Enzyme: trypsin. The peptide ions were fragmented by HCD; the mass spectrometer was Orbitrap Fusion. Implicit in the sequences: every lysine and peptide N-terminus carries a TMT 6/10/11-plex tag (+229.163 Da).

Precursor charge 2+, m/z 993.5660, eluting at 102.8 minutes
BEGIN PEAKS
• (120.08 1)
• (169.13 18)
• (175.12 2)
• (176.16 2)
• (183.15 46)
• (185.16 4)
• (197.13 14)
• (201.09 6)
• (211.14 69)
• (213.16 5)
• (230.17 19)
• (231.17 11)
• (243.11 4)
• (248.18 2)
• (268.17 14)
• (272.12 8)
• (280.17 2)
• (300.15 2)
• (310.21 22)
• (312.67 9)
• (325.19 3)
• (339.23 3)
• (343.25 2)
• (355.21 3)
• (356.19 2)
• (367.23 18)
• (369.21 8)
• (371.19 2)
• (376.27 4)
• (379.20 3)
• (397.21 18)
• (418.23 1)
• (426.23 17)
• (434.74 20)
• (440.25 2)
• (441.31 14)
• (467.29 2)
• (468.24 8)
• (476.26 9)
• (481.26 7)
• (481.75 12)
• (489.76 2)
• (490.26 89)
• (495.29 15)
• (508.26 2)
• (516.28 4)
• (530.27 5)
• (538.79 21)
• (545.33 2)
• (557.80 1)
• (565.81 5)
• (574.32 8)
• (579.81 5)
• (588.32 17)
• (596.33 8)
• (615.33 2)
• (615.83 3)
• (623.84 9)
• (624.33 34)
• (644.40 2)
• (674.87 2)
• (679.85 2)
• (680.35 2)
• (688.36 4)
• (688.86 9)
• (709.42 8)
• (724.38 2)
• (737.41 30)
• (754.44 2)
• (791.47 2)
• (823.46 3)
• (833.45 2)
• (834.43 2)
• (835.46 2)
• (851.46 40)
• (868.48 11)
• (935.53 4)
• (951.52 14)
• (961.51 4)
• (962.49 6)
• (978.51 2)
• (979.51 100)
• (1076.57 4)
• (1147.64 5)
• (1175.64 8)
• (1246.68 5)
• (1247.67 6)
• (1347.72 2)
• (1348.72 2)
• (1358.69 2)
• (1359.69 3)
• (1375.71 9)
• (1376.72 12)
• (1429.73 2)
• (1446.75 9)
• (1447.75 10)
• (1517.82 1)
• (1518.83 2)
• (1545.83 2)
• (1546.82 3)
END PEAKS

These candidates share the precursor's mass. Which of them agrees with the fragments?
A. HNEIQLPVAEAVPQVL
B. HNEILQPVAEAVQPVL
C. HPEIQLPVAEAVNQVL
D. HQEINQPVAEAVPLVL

Chosen: D (HQEINQPVAEAVPLVL). The counts of b and y ions that match are 3 for A, 2 for B, 2 for C and 17 for D.

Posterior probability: 0.99
Fragment matches:
* 213.16 = y2-18
* 230.17 = cleaved tag
* 231.17 = y2
* 268.17 = int(PVA)
* 272.12 = int(AEA)
* 300.15 = int(VAE)
* 310.21 = int(VPL)
* 325.19 = int(QPV)
* 339.23 = a1
* 356.19 = int(INQ)
* 367.23 = b1
* 371.19 = int(QEI)
* 397.21 = int(PVAE)
* 441.31 = y4
* 467.29 = a2
* 468.24 = int(PVAEA)
* 495.29 = b2
* 579.81 = b8-17^2+
* 588.32 = b8^2+
* 596.33 = a3
* 615.33 = b9-17^2+
* 623.84 = b9^2+
* 624.33 = b3
* 679.85 = b10-17^2+
* 680.35 = b10-17^2+ 13C
* 688.36 = b10^2+
* 709.42 = a4
* 737.41 = b4
* 823.46 = a5
* 833.45 = b5-18
* 834.43 = b5-17
* 851.46 = b5
* 951.52 = a6
* 961.51 = b6-18
* 962.49 = b6-17
* 979.51 = b6
* 1076.57 = b7
* 1147.64 = a8
* 1175.64 = b8
* 1246.68 = b9
* 1247.67 = b9 13C
* 1347.72 = a10
* 1348.72 = a10 13C
* 1358.69 = b10-17
* 1359.69 = b10-17 13C
* 1375.71 = b10
* 1376.72 = b10 13C
* 1429.73 = b11-17
* 1446.75 = b11
* 1447.75 = b11 13C
* 1517.82 = a12
* 1518.83 = a12 13C
* 1545.83 = b12
* 1546.82 = b12 13C